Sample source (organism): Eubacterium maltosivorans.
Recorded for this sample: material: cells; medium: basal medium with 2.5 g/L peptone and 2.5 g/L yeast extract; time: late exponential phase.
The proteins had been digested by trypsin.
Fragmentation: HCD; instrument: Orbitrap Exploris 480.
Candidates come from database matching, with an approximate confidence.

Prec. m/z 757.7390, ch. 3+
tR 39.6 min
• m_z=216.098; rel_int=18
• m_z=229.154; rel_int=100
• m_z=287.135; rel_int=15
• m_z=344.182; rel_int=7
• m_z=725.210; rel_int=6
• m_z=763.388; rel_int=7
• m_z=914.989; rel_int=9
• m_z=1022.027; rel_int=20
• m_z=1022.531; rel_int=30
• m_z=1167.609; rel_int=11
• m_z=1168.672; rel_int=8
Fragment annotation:
216.098 → b2
229.154 → y2
287.135 → b3
344.182 → y3
1022.027 → b18^2+
1022.531 → b18^2+ isotope
First choice: TNAFLESIGKKPVDWQIDPL - 0.60
Measured neutral mass: 2270.195 Da